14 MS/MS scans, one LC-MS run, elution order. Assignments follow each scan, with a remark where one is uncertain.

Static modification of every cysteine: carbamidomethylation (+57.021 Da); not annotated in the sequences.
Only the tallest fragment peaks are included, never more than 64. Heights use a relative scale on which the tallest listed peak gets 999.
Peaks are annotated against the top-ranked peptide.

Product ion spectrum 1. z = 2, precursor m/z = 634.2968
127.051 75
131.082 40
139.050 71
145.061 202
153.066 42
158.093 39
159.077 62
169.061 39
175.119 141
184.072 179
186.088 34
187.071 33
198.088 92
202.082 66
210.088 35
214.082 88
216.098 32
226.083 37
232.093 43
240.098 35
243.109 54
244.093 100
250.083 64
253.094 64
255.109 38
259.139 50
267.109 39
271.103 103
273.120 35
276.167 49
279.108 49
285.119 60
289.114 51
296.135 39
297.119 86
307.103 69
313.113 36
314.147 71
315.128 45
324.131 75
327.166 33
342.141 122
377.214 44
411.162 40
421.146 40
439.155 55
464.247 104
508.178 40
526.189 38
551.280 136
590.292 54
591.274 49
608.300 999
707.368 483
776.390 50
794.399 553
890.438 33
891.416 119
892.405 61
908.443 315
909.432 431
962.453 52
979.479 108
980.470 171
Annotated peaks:
  608.300 y(6)
  794.399 y(8)
  707.368 y(7)
  908.443 y(9)
  145.061 b(2)
  184.072 b(3)-H2O
  175.119 y(1)
  551.280 y(5)
  342.141 b(5)-H2O
  891.416 y(9)-NH3
  979.479 y(10)
  464.247 y(4)
  271.103 b(4)-H2O
  198.088 internal-GSA-H2O
  214.082 internal-SGS-H2O
  127.051 b(2)-H2O
  202.082 b(3)
  159.077 internal-SA
  590.292 y(6)-H2O
  962.453 y(10)-NH3
  289.114 b(4)
  259.139 y(2)-NH3
  776.390 y(8)-H2O
  276.167 y(2)
  591.274 y(6)-NH3
  377.214 y(3)
  232.093 internal-SGS
  131.082 internal-SA-CO
  158.093 y(1)-NH3
  255.109 internal-SAN-H2O
  273.120 internal-SAN
  186.088 internal-AN
  890.438 y(9)-H2O
  216.098 internal-GSA
Matches:
1) GSGSANSVGSSTTR	high

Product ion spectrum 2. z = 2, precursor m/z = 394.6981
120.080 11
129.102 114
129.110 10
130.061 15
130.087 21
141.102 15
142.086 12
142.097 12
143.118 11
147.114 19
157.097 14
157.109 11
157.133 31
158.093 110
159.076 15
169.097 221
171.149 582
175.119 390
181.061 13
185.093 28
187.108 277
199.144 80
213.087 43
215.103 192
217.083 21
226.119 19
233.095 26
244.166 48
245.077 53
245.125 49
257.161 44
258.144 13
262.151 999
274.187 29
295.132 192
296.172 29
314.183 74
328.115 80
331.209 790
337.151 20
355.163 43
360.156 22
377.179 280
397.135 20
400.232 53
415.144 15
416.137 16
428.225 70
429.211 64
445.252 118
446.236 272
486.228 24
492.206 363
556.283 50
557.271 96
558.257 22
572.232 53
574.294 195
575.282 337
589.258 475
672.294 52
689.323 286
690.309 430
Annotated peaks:
  331.209 y(3)
  175.119 y(1)
  689.323 y(6)
  187.108 a(2)
  574.294 y(5)
  215.103 b(2)
  445.252 y(4)
  158.093 y(1)-NH3
  557.271 y(5)-NH3
  314.183 y(3)-NH3
  428.225 y(4)-NH3
  672.294 y(6)-NH3
  556.283 y(5)-H2O
  257.161 y(2)-NH3
  274.187 y(2)
  157.109 y(1)-H2O
Matches:
1) VDENGVR	high

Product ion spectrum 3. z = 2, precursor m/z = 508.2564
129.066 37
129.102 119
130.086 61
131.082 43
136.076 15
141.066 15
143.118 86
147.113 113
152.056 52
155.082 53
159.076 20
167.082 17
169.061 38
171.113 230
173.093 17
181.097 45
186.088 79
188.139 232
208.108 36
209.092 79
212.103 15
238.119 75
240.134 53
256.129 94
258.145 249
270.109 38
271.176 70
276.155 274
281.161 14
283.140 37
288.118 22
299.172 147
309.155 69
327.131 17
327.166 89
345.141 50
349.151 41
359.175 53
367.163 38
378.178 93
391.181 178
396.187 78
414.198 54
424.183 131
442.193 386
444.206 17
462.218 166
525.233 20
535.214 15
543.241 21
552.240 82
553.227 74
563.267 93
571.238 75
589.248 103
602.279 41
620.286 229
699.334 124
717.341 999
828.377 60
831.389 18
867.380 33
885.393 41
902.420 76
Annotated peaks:
  717.341 y(7)
  442.193 internal-PGTAD
  276.155 y(2)
  258.145 y(2)-H2O
  171.113 b(2)
  620.286 y(6)
  391.181 y(3)
  462.218 y(4)
  299.172 b(3)
  699.334 y(7)-H2O
  129.102 y(1)-H2O
  147.113 y(1)
  256.129 internal-PGT
  563.267 y(5)
  327.166 internal-PGTA
  143.118 a(2)
  186.088 internal-GQ
  902.420 y(9)
  238.119 internal-PGT-H2O
  571.238 internal-PGTADE
  271.176 a(3)
  130.086 y(1)-NH3
  828.377 y(8)-NH3
  414.198 y(8)-H2O++
  155.082 internal-PG
  359.175 y(7)++
  345.141 internal-GTAD
  131.082 internal-GT-CO
  602.279 y(6)-H2O
  885.393 y(9)-NH3
  270.109 internal-TAD-H2O
  283.140 internal-GQP
  288.118 internal-TAD
  159.076 internal-GT
  173.093 internal-TA
  444.206 y(4)-H2O
  141.066 internal-GT-H2O
  281.161 b(3)-H2O
Matches:
1) LGQPGTADEK	high

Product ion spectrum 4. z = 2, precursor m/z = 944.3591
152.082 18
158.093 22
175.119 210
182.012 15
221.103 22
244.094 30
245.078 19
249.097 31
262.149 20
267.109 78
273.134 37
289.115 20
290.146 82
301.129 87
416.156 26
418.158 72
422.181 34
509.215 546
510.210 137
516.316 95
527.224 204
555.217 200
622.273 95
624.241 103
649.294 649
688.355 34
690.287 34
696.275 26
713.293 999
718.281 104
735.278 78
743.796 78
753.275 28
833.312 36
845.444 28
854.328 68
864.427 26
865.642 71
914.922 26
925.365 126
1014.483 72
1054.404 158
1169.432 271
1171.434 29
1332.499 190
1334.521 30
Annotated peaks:
  509.215 y(4)
  1169.432 y(10)
  175.119 y(1)
  527.224 a(5)
  555.217 b(5)
  1332.499 y(11)
  1054.404 y(9)
  925.365 y(8)
  718.281 b(6)
  624.241 y(5)
  301.129 internal-HY
  735.278 y(12)++
  267.109 internal-EH
  418.158 b(4)
  854.328 y(7)
  273.134 internal-HY-CO
  833.312 b(7)
  690.287 a(6)
  422.181 y(3)
  249.097 internal-EH-H2O
  244.094 internal-NE
  753.275 y(6)
  416.156 internal-HYD
  158.093 y(1)-NH3
  289.115 b(3)
  262.149 y(2)
  245.078 internal-DE
Matches:
1) SSNEHYDEATEDSCSR isolated at M+1	high

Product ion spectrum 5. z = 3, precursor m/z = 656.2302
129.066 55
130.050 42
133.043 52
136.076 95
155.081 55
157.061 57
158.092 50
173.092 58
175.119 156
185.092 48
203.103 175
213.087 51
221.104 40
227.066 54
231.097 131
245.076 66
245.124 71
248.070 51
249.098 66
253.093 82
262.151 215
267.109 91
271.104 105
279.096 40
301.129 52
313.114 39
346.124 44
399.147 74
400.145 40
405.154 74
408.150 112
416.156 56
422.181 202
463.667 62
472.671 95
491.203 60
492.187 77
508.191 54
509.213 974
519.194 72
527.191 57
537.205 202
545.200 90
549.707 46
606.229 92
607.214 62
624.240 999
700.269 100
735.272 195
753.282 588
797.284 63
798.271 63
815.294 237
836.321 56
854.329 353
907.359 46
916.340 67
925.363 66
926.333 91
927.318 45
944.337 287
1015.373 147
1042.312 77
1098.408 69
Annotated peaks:
  624.240 y(5)
  509.213 y(4)
  753.282 y(6)
  854.329 y(7)
  944.337 b(8)-H3PO4
  815.294 b(7)-H3PO4
  262.151 y(2)
  422.181 y(3)
  537.205 b(5)-H3PO4
  203.103 internal-TE-CO
  175.119 y(1)
  1015.373 b(9)-H3PO4
  231.097 internal-TE
  408.150 b(7)-H3PO4++
  271.104 b(3)-H3PO4
  700.269 b(6)-H3PO4
  136.076 imm. Y
  472.671 b(8)-H3PO4++
  606.229 y(5)-H2O
  267.109 internal-EH
  545.200 internal-EHYD
  492.187 y(4)-NH3
  1042.312 b(8)
  405.154 y(3)-NH3
  519.194 y(9)-NH3++
  245.124 y(2)-NH3
  249.098 internal-EH-H2O
  925.363 y(8)
  245.076 internal-DE
  607.214 y(5)-NH3
  491.203 y(4)-H2O
  173.092 internal-AT
  157.061 b(2)-H3PO4
  416.156 internal-HYD
  836.321 y(7)-H2O
  155.081 internal-AT-H2O
  227.066 internal-DE-H2O
  508.191 b(9)-H3PO4++
  133.043 imm. C(cam)
  301.129 internal-HY
  213.087 internal-TE-H2O
  248.070 internal-SC
  158.092 y(1)-NH3
  907.359 y(8)-H2O
  346.124 internal-TED
  279.096 internal-YD
  400.145 b(4)-H3PO4
Matches:
1) SS[+79.9663]NEHYDEATEDSCSR	low
2) S[+79.9663]SNEHYDEATEDSCSR	low
These differ only in where the modification sits.

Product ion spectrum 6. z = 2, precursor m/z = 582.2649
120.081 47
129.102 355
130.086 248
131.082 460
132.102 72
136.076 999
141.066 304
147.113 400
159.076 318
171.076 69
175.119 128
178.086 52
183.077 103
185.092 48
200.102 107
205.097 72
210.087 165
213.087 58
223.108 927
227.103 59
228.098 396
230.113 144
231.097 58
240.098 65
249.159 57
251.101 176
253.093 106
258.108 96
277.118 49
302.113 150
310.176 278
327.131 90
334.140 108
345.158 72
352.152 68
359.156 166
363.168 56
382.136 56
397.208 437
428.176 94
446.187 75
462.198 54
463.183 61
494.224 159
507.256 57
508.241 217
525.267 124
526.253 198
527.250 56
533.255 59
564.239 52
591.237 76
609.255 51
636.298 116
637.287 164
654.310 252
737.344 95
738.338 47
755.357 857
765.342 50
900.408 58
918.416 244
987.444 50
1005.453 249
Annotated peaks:
  136.076 imm. Y
  223.108 internal-SY-CO
  755.357 y(6)
  131.082 a(2)
  397.208 y(3)
  147.113 y(1)
  228.098 b(3)-H2O
  129.102 y(1)-H2O
  159.076 b(2)
  141.066 b(2)-H2O
  310.176 y(2)
  654.310 y(5)
  1005.453 y(8)
  130.086 y(1)-NH3
  918.416 y(7)
  508.241 y(4)-NH3
  251.101 internal-SY
  359.156 internal-TQ[+0.9840]Q
  637.287 y(5)-NH3
  494.224 y(8)-H2O++
  230.113 internal-Q[+0.9840]Q-CO
  525.267 y(4)
  636.298 y(5)-H2O
  334.140 internal-TSY-H2O
  258.108 internal-Q[+0.9840]Q
  737.344 y(6)-H2O
  446.187 internal-TQ[+0.9840]QS
  352.152 internal-TSY
  900.408 y(7)-H2O
  231.097 internal-TQ[+0.9840]
  213.087 internal-TQ[+0.9840]-H2O
  507.256 y(4)-H2O
  987.444 y(8)-H2O
Matches:
1) GTSYTQ[+0.9840]QSYK	medium
2) GTSYTQQ[+0.9840]SYK	very low
These differ only in where the modification sits.

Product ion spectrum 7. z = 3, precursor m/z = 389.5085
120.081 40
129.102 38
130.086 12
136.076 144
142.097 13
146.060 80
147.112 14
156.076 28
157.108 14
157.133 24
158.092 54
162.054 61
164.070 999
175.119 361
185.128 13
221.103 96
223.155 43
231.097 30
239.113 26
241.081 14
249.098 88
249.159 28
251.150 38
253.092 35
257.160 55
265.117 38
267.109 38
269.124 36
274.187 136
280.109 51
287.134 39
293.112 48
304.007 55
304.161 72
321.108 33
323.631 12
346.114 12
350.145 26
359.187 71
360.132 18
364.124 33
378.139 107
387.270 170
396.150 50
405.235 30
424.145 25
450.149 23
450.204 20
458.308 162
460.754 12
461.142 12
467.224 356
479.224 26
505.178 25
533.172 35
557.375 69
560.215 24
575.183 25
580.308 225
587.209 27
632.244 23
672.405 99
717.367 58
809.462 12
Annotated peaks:
  164.070 a(1)
  175.119 y(1)
  467.224 y(3)
  580.308 y(4)
  136.076 imm. Y
  378.139 internal-EEH-H2O
  249.098 internal-EH-H2O
  304.161 y(2)
  359.187 y(5)++
  717.367 y(5)
  158.092 y(1)-NH3
  396.150 internal-EEH
  293.112 a(2)
  223.155 internal-HL-CO
  287.134 y(2)-NH3
  267.109 internal-EH
  251.150 internal-HL
  321.108 b(2)
  587.209 b(4)
  239.113 internal-EH-CO
  479.224 y(7)-H2O++
  450.149 b(3)
  157.108 y(1)-H2O
Matches:
1) [+27.9949]-YEEHLYER	fairly high

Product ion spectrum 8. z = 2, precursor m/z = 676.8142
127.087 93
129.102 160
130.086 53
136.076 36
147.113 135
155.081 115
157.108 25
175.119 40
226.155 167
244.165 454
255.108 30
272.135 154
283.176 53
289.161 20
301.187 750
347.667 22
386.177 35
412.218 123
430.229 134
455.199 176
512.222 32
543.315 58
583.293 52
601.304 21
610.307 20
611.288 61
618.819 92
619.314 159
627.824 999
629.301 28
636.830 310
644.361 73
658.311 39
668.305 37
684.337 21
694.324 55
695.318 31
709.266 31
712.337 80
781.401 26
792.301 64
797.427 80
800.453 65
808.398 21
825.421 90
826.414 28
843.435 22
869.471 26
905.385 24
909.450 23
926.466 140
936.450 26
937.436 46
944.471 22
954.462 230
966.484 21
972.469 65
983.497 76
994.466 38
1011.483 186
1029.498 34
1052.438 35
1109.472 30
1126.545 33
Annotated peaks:
  627.824 precursor-H3PO4++
  301.187 y(3)
  244.165 y(2)
  954.462 b(9)-H3PO4
  1011.483 b(10)-H3PO4
  455.199 b(4)-H3PO4
  226.155 y(2)-H2O
  129.102 y(1)-H2O
  272.135 b(2)
  147.113 y(1)
  430.229 y(4)
  412.218 y(4)-H2O
  155.081 internal-GP
  127.087 internal-GP-CO
  825.421 b(8)-H3PO4
  712.337 b(7)-H3PO4
  644.361 y(6)
  800.453 y(8)
  792.301 b(7)-H2O
  611.288 b(6)-H3PO4
  543.315 y(5)
  130.086 y(1)-NH3
  283.176 y(3)-H2O
  668.305 precursor-NH3++
  1052.438 b(9)
  386.177 b(3)
  512.222 b(5)-H3PO4
  709.266 b(6)
  255.108 b(2)-NH3
  869.471 y(9)-H3PO4
  905.385 b(8)-H2O
Matches:
1) RDNS[+79.9663]GVTLEGPK	high

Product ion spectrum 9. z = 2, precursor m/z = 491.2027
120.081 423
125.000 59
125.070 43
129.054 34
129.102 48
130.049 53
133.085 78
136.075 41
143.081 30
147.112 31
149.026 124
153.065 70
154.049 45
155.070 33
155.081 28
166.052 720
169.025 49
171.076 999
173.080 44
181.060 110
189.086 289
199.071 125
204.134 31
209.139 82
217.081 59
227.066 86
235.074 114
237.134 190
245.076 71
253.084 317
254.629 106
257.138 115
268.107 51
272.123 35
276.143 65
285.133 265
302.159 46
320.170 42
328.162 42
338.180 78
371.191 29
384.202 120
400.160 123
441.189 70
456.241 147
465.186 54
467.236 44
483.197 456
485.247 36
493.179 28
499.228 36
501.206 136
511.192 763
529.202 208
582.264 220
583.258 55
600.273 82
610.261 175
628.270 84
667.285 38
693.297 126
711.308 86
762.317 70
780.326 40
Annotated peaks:
  511.192 b(4)-H2O
  166.052 y(1)
  120.081 imm. F
  253.084 y(2)
  189.086 y(2)-CH4SO
  529.202 b(4)
  610.261 b(5)-H2O
  501.206 a(4)
  400.160 internal-DFH
  384.202 internal-FHV
  235.074 y(2)-H2O
  227.066 b(2)-H2O
  711.308 b(6)-H2O
  628.270 b(5)
  600.273 a(5)
  338.180 internal-HVT
  245.076 b(2)
  217.081 a(2)
  320.170 internal-HVT-H2O
  485.247 internal-FHVT
  499.228 internal-DFHV
Matches:
1) EDFHVTSM[+15.9949]	high

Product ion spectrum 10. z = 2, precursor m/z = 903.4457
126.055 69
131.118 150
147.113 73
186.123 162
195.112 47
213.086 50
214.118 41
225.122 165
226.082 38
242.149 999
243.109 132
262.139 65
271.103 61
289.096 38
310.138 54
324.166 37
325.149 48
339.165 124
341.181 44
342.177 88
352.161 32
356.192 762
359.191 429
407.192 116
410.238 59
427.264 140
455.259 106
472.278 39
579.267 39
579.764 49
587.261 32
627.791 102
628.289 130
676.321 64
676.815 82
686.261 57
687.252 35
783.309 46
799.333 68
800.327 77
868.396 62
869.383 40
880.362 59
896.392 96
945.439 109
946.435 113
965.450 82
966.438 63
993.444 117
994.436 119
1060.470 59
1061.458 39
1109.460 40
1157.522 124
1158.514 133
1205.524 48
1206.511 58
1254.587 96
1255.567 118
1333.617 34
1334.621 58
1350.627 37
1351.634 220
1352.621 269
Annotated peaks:
  242.149 b(2)
  356.192 b(3)
  359.191 y(3)
  1351.634 y(12)
  225.122 b(2)-NH3
  186.123 internal-NV-CO
  427.264 a(4)
  243.109 internal-QN
  628.289 y(11)++ isotope
  1157.522 y(10)
  339.165 b(3)-NH3
  407.192 internal-PPPN[+0.9840]
  946.435 y(8) isotope
  945.439 y(8)
  455.259 b(4)
  627.791 y(11)++
  1254.587 y(11)
  342.177 internal-QNV
  147.113 y(1)
  262.139 y(2)
  676.321 y(12)++
  1060.470 y(9)
  1334.621 b(12)
  310.138 internal-PPN[+0.9840]
  213.086 internal-PN[+0.9840]
  579.764 y(10)++ isotope
  195.112 internal-PP
  341.181 y(3)-H2O
  214.118 internal-NV
  472.278 y(4)
  579.267 y(10)++
  289.096 internal-QC
  1333.617 y(12)-H2O
Matches:
1) LQNVPPPN[+0.9840]GQCQIPDK	fairly high
2) LQNVPPPNGQCQ[+0.9840]IPDK	very low
3) LQNVPPPNGQ[+0.9840]CQIPDK	very low
These differ only in where the modification sits.

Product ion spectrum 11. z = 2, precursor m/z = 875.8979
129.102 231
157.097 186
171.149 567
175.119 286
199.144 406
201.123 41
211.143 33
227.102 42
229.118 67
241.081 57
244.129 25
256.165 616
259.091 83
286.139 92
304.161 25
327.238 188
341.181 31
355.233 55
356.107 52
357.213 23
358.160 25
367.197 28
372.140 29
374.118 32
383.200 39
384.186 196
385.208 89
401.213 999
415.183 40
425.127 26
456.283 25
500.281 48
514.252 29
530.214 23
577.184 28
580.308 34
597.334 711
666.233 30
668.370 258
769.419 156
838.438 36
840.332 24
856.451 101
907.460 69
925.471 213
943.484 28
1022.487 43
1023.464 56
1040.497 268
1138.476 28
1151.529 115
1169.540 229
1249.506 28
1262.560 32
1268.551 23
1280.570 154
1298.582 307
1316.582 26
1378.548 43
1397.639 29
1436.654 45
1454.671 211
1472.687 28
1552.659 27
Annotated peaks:
  401.213 y(3)
  597.334 y(5)
  256.165 b(3)
  171.149 a(2)
  199.144 b(2)
  1298.582 y(12)-H3PO4
  175.119 y(1)
  1040.497 y(10)-H3PO4
  668.370 y(6)
  129.102 internal-VG-CO
  1169.540 y(11)-H3PO4
  925.471 y(9)-H3PO4
  1454.671 y(14)-H3PO4
  384.186 y(3)-NH3
  327.238 a(4)
  157.097 internal-VG
  769.419 y(7)
  856.451 y(8)
  286.139 internal-GVE
  385.208 internal-VGVE
  259.091 internal-EE
  229.118 internal-VE
  241.081 internal-EE-H2O
  355.233 b(4)
  356.107 internal-EED-H2O
  500.281 y(4)
  1378.548 y(12)-H2O
  227.102 internal-PE
  201.123 internal-VE-CO
  415.183 internal-GVEE
  383.200 y(3)-H2O
  838.438 y(8)-H2O
  580.308 y(5)-NH3
  374.118 internal-EED
  1397.639 y(13)-H3PO4
  1249.506 y(11)-H2O
  1138.476 y(10)
  1552.659 y(14)
  358.160 internal-VEE
  304.161 y(2)
Matches:
1) VVGVEEDS[+79.9663]STAPVPER	fairly high

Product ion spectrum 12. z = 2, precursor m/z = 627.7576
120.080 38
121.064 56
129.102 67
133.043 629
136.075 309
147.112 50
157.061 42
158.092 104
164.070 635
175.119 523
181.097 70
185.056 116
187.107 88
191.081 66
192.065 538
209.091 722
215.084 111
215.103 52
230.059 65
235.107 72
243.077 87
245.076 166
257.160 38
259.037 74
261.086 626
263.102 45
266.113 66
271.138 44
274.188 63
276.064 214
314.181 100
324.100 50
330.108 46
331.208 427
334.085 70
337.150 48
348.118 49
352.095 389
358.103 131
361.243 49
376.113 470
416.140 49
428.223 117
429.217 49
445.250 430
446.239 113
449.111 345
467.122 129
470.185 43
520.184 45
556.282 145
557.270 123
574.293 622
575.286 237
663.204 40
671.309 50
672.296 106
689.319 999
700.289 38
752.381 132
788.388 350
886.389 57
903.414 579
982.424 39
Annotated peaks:
  689.319 y(6)
  164.070 a(1)
  133.043 imm. C(cam)
  574.293 y(5)
  903.414 y(8)
  192.065 b(1)
  175.119 y(1)
  445.250 y(4)
  331.208 y(3)
  352.095 b(2)
  788.388 y(7)
  449.111 b(3)-H2O
  136.075 imm. Y
  276.064 internal-CD
  245.076 internal-DE
  556.282 y(5)-H2O
  467.122 b(3)
  557.270 y(5)-NH3
  428.223 y(4)-NH3
  672.296 y(6)-NH3
  158.092 y(1)-NH3
  314.181 y(3)-NH3
  187.107 internal-DV-CO
  334.085 b(2)-H2O
  274.188 y(2)
  886.389 y(8)-NH3
  215.103 internal-DV
  324.100 a(2)
  671.309 y(6)-H2O
  416.140 internal-DENG
  271.138 internal-NGV
  663.204 b(5)-H2O
  257.160 y(2)-NH3
Matches:
1) [+27.9949]-YCDVDENGVR	fairly high

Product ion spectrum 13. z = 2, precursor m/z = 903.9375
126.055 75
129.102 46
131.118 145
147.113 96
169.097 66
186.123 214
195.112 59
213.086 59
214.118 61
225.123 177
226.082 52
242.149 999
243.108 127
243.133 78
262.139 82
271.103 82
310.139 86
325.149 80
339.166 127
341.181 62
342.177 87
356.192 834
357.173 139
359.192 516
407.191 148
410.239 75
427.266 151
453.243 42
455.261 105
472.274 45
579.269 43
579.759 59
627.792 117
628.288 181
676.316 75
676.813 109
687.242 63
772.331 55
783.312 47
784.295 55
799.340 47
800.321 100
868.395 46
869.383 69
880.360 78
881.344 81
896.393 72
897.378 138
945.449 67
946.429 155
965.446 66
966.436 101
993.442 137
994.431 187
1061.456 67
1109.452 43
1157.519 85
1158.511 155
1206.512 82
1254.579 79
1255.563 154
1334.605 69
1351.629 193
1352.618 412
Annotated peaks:
  242.149 b(2)
  356.192 b(3)
  359.192 y(3)
  1352.618 y(12)
  186.123 internal-NV-CO
  628.288 y(11)++
  225.123 b(2)-NH3
  946.429 y(8)
  1158.511 y(10)
  1255.563 y(11)
  427.266 a(4)
  407.191 internal-PPPN[+0.9840]
  243.108 internal-QN
  339.166 b(3)-NH3
  676.813 y(12)++
  455.261 b(4)
  147.113 y(1)
  342.177 internal-QNV
  310.139 internal-PPN[+0.9840]
  262.139 y(2)
  243.133 internal-Q[+0.9840]I
  1334.605 y(12)-H2O
  1061.456 y(9)
  687.242 internal-PN[+0.9840]GQCQ[+0.9840]
  341.181 y(3)-H2O
  214.118 internal-NV
  579.759 y(10)++
  195.112 internal-PP
  213.086 internal-PN[+0.9840]
  129.102 y(1)-H2O
  472.274 y(4)
Matches:
1) LQNVPPPN[+0.9840]GQCQ[+0.9840]IPDK	low
2) LQNVPPPN[+0.9840]GQ[+0.9840]CQIPDK	low
These differ only in where the modification sits.

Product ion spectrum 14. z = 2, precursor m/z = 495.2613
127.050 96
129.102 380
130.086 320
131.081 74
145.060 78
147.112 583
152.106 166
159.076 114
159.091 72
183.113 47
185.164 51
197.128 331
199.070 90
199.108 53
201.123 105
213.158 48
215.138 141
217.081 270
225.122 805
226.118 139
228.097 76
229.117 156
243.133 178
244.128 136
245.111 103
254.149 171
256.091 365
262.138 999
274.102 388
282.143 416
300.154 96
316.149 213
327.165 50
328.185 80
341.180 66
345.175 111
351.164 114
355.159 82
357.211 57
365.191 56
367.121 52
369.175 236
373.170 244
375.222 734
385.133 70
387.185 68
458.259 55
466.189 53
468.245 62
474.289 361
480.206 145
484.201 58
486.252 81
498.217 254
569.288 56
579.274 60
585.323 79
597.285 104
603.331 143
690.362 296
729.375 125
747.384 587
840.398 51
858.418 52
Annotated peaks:
  262.138 y(2)
  225.122 b(2)-H2O
  375.222 y(3)
  747.384 y(7)
  147.112 y(1)
  282.143 b(3)-H2O
  274.102 internal-GSE
  129.102 y(1)-H2O
  256.091 internal-GSE-H2O
  474.289 y(4)
  130.086 y(1)-NH3
  690.362 y(6)
  217.081 internal-SE
  498.217 b(5)-H2O
  373.170 internal-GSEV
  369.175 b(4)-H2O
  316.149 internal-SEV
  243.133 b(2)
  229.117 internal-EV
  603.331 y(5)
  215.138 a(2)
  244.128 y(2)-H2O
  729.375 y(7)-H2O
  159.076 internal-TG
  201.123 internal-EV-CO
  597.285 b(6)-H2O
  245.111 y(2)-NH3
  127.050 internal-GS-H2O
  300.154 b(3)
  199.070 internal-SE-H2O
  486.252 precursor-H2O++
  328.185 internal-VLD
  585.323 y(5)-H2O
  145.060 internal-GS
  131.081 internal-TG-CO
  387.185 b(4)
  357.211 y(3)-H2O
  365.191 y(7)-H2O++
  185.164 internal-VL-CO
  213.158 internal-VL
Matches:
1) [+27.9949]-LTGSEVLDK	fairly high

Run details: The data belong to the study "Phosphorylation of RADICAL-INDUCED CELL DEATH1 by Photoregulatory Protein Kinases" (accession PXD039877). The origin of the sample is Arabidopsis thaliana. Experimental condition: material: recombinant GST-RCD1 protein; treatment: in vitro kinase assay with GST-PPK2; extract: TiO2 phosphopeptide enrichment. The protease here was trypsin. MS2 spectra: HCD, acquired on Q Exactive HF.